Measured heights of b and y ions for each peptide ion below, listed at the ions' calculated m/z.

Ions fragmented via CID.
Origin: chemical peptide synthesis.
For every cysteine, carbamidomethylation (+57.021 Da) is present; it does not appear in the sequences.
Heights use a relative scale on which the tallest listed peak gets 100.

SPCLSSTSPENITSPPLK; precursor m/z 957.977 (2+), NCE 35
345.123 3 b3
357.250 4 y3
454.302 51 y4
458.207 11 b4
499.779 1 y9++
541.334 12 y5
545.239 10 b5
632.271 4 b6
642.382 15 y6
733.319 4 b7
755.466 5 y7
820.351 13 b8
865.935 7 y16++
869.509 8 y8
914.461 5 y17++
917.403 1 b9
998.552 2 y9
1046.446 4 b10
1095.604 100 y10
1160.489 2 b11
1182.636 62 y11
1273.573 12 b12
1283.684 29 y12
1370.716 35 y13
1374.621 9 b13
1457.748 37 y14
1461.653 37 b14
1570.832 6 y15
1730.863 2 y16
1768.842 5 b17

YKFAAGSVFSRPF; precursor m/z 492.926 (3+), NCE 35
166.086 4 y1
263.139 10 y2
292.166 4 b2
327.174 65 y5++
363.184 8 b7++
376.708 14 y6++
412.719 56 b8++
419.240 12 y3
420.224 6 y7++
439.234 6 b3
448.735 10 y8++
484.253 11 y9++
486.253 4 b9++
506.272 41 y4
510.271 1 b4
529.769 8 b10++
581.308 3 b5
593.306 4 y11++
607.819 29 b11++
638.330 2 b6
653.341 100 y5
656.346 22 b12++
657.354 2 y12++
725.362 14 b7
752.409 5 y6
824.430 23 b8
839.441 1 y7

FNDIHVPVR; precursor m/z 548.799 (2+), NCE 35
175.119 7 y1
262.119 12 b2
274.187 1 y2
304.187 11 y5++
360.729 13 y6++
371.240 100 y3
377.146 46 b3
418.243 19 y7++
461.743 1 b8++
470.309 55 y4
475.264 19 y8++
490.230 8 b4
607.367 90 y5
627.289 26 b5
720.452 20 y6
726.357 61 b6
835.478 21 y7
922.478 5 b8
949.521 2 y8

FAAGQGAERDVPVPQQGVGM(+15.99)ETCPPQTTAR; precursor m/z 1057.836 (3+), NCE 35
673.363 1 y6
760.845 2 y14++
770.416 23 y7
824.875 4 y15++
826.413 2 b16++
854.924 1 b17++
904.458 6 b18++
930.446 5 y8
932.969 1 b19++
937.430 100 y17++
1003.459 3 b10
1006.486 2 b20++
1031.494 3 y9
1035.491 29 y19++
1085.025 1 y20++
1102.528 20 b11
1121.531 4 b22++
1160.536 2 y10
1201.547 15 b23++
1220.589 2 y22++
1298.649 46 b13
1362.629 2 b26++
1364.593 7 y12
1413.153 1 b27++
1463.662 2 y13
1520.683 2 y14
1523.760 2 b15
1651.819 1 b16

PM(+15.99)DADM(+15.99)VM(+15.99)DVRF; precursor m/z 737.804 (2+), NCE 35
245.095 8 b2
322.187 19 y2
360.122 8 b3
421.256 100 y3
431.159 8 b4
536.283 14 y4
546.186 41 b5
655.265 35 b11++
683.318 16 y5
689.278 16 y11++
693.222 8 b6
782.387 8 y6
792.290 5 b7
929.422 41 y7
939.326 5 b8
1044.449 16 y8
1054.353 78 b9
1115.486 11 y9
1153.421 11 b10
1230.513 24 y10

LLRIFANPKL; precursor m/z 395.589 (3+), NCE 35
132.102 7 y1
179.128 3 y3++
227.175 11 b2
236.150 5 y4++
248.684 1 b4++
260.197 7 y2
271.668 4 y5++
322.218 14 b5++
345.203 4 y6++
357.250 62 y3
383.277 12 b3
401.745 3 y7++
414.758 12 b7++
463.285 5 b8++
471.293 32 y4
479.795 100 y8++
496.361 5 b4
527.332 9 b9++
536.337 71 y9++
542.330 28 y5
643.429 11 b5
689.398 3 y6
714.466 7 b6
828.509 7 b7

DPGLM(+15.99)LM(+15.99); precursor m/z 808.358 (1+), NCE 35
270.108 1 b3
279.137 9 y2
383.193 4 b4
426.173 26 y3
530.228 56 b5
539.257 5 y4
596.278 14 y5
643.312 100 b6
693.331 16 y6

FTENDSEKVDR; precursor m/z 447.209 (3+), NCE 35
175.119 3 y1
249.123 16 b2
367.196 12 y6++
389.214 3 y3
424.709 2 y7++
481.731 12 y8++
517.309 2 y4
546.252 100 y9++
583.254 2 b10++
596.776 57 y10++
607.236 2 b5

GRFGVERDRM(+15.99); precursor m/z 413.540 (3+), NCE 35
297.145 25 y4++
322.154 25 y2
401.720 25 b7++
459.233 100 b8++
513.245 38 y8++
517.288 25 b5
537.284 25 b9++
646.331 25 b6

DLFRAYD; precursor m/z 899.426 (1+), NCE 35
376.187 1 b3
524.246 3 y4
532.288 10 b4
603.325 8 b5
671.315 6 y5
766.388 46 b6
784.399 100 y6

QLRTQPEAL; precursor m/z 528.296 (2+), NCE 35
203.139 7 y2
398.251 3 b3
427.230 22 b7++
429.234 42 y4
462.749 100 b8++
464.267 2 y8++
499.299 2 b4
627.357 38 b5
658.341 2 y6
814.442 3 y7
853.453 14 b7
924.490 3 b8

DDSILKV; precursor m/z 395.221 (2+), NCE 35
118.086 28 y1
231.061 49 b2
246.181 41 y2
280.194 3 y5++
318.093 17 b3
336.682 68 b6++
337.708 2 y6++
359.265 69 y3
431.177 27 b4
472.349 28 y4
544.261 67 b5
559.381 88 y5
672.356 100 b6
674.408 2 y6

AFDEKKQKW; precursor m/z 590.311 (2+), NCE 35
205.097 3 y1
219.113 3 b2
333.192 8 y2
334.140 7 b3
423.745 7 y6++
461.251 3 y3
463.182 5 b4
481.259 11 y7++
488.267 100 b8++
554.793 7 y8++
717.441 6 y5
719.372 5 b6
846.483 5 y6
847.431 10 b7
961.510 9 y7
975.526 4 b8